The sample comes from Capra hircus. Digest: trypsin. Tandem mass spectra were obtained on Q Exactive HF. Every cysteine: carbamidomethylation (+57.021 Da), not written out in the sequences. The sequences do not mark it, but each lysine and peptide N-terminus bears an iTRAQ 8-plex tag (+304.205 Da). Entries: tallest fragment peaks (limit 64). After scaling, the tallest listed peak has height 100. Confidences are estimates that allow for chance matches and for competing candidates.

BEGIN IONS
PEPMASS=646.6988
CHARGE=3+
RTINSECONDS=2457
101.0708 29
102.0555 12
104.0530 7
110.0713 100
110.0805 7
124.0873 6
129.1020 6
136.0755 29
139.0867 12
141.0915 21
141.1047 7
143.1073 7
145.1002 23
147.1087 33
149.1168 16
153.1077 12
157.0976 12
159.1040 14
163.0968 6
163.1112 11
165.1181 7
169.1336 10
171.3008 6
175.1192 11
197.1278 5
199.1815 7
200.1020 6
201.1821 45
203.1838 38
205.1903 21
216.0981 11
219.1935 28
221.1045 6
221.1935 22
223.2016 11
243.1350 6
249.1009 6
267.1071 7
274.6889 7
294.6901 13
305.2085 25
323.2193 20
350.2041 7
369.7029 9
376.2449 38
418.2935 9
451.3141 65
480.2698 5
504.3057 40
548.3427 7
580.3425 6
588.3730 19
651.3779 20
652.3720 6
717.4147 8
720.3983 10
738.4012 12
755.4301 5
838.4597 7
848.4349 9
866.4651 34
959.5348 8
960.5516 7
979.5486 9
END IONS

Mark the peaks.
451.3141 = y1 +K | 588.3730 = y2 +H | 294.6901 = y2++ | 717.4147 = y3 +E | 959.5348 = y5 +LE | 480.2698 = y5++ | 376.2449 = b1 +A | 504.3057 = b2 +Q | 651.3779 = b3 +F | 738.4012 = b4 +S | 866.4651 = b5 +Q | 979.5486 = b6 +I | 350.2041 = y3-H2O++ | 720.3983 = b4-H2O | 848.4349 = b5-H2O | 101.0708 = imm(Q) | 102.0555 = imm(E) | 110.0713 = imm(H) | 305.2085 = whole tag

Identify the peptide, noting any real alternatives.
AQFSQILEEHK, 99%